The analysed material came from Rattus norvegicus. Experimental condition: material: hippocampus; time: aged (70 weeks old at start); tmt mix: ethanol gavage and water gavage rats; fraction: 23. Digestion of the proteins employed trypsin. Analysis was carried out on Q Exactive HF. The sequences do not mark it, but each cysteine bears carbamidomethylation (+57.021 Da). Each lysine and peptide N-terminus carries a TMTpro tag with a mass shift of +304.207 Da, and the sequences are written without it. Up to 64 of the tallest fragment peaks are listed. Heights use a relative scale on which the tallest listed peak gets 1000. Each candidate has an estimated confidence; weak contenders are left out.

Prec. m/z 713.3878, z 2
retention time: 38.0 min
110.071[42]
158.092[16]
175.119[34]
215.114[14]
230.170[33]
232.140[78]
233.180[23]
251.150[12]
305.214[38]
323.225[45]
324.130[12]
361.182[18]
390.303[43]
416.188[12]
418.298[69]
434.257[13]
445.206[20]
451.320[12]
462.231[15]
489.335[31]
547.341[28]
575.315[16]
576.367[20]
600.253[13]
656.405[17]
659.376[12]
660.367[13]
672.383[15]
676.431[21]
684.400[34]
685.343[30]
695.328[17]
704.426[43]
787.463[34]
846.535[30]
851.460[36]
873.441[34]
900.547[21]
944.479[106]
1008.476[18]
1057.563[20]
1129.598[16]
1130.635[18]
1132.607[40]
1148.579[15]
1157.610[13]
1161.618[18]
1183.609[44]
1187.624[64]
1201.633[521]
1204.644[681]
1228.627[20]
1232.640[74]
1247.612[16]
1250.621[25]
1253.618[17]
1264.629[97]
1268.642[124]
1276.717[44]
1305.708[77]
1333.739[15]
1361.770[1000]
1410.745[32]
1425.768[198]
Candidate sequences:
1. IASQM[+15.9949]ITEGR [90%]
Modifications: oxidation on M5 | Mass error: -0.5 ppm | Backbone bonds with an ion: 9 of 9 | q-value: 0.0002 | From protein: COP9 signalosome complex subunit 4 (Cops4, Q68FS2) | Taxon: Rattus norvegicus | Measured neutral mass: 1424.761 Da | Order not shown by the fragments: none
Matched peaks: y(1)-17 = 158.092, y(1) = 175.119, y(2)-17 = 215.114, y(2) = 232.140, intact tag = 305.214, y(3) = 361.182, a(1) = 390.303, b(1) = 418.298, y(4)-17 = 445.206, y(4) = 462.231, b(2) = 489.335, y(5) = 575.315, b(3) = 576.367, a(4) = 676.431, b(4) = 704.426, b(5)-64 = 787.463, b(5) = 851.460, y(8)-64 = 873.441, b(6)-64 = 900.547, y(9)-64 = 944.479, y(9) = 1008.476, b(8)-64 = 1130.635, precursor = 1425.768